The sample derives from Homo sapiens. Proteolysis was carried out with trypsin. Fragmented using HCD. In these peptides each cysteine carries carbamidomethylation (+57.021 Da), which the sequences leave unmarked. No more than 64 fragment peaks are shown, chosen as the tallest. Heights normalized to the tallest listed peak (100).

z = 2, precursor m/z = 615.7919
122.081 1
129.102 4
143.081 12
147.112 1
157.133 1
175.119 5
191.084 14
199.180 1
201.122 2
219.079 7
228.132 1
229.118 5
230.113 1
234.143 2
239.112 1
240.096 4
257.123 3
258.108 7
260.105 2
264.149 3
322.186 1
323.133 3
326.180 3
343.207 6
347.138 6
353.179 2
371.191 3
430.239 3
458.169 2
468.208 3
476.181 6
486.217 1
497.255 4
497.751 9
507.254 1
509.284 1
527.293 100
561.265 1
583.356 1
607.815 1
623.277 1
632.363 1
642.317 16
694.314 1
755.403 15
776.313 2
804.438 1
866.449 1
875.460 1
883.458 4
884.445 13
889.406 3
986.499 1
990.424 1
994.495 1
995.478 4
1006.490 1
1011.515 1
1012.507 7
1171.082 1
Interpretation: SMQQ(deam)LDPSPAR (high, 99%)
PTMs: deamidation on Q4; Chemical formula: C50H83N15O19S; Calculated mass: 1229.5710 Da; Precursor mass error: -1.5 ppm; Share of listed intensity explained: 78%; Bonds covered: 8 of 10; Source protein: Kinetochore-associated protein DSN1 homolog (DSN1, Q9H410); Protein positions: 324-334; Neutral mass: 1229.569 Da; Residues whose order the peaks leave open: S1-M2, P9-A10
Assignments:
175.119 → y1
191.084 → a2
201.122 → internal-LD-28
219.079 → b2
229.118 → internal-LD
230.113 → internal-QQ(deam)-28
258.108 → internal-QQ(deam)
260.105 → internal-MQ
264.149 → y5^2+
326.180 → y3-17
343.207 → y3
347.138 → b3
353.179 → internal-PSPA
371.191 → internal-QQ(deam)L
430.239 → y4
458.169 → b4-18
476.181 → b4
486.217 → internal-QQ(deam)LD
497.751 → y9-18^2+
509.284 → y5-18
527.293 → y5
642.317 → y6
755.403 → y7
884.445 → y8
994.495 → y9-18
995.478 → y9-17
1012.507 → y9